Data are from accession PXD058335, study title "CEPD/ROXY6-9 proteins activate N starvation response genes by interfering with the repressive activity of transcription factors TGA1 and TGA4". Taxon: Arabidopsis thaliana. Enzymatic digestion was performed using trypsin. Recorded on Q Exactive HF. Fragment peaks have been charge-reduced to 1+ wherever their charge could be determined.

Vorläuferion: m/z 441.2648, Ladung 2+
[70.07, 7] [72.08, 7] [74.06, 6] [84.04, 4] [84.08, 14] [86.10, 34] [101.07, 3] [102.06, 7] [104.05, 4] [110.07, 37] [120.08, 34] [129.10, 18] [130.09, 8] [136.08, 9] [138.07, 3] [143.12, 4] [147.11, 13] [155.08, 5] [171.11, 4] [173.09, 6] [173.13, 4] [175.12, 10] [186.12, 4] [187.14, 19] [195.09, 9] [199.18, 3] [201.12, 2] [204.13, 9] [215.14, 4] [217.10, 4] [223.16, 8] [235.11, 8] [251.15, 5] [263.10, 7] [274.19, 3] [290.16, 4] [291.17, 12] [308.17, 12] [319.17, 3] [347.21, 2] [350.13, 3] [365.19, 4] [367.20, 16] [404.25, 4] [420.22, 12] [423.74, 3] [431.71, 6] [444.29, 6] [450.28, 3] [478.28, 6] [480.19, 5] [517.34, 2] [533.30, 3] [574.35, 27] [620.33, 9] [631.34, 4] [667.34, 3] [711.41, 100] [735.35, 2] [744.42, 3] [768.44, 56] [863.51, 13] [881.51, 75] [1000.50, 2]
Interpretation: LGHGLLSGK
P(correct): 0.99
Elemental formula: C39H68N12O11
Monoisotopic mass: 880.5131 Da
Precursor mass error: +2.3 ppm
Share of listed intensity explained: 64%
Cleavages seen: 8 of 8
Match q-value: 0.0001
Order not shown by the fragments: none
Marked peaks:
84.08,immonium K-NH3
86.10,immonium L/I
110.07,immonium H
129.10,y1-H2O
130.09,y1-NH3
143.12,a2
147.11,y1
171.11,b2
173.13,internal LS-CO
186.12,y2-H2O
195.09,internal GH
201.12,internal LS
204.13,y2
290.16,b3-H2O
291.17,y3
308.17,b3
347.21,y7-H2O²⁺
365.19,b4
404.25,y4
450.28,a5
478.28,b5
517.34,y5
574.35,y6
711.41,y7
768.44,y8
881.51,p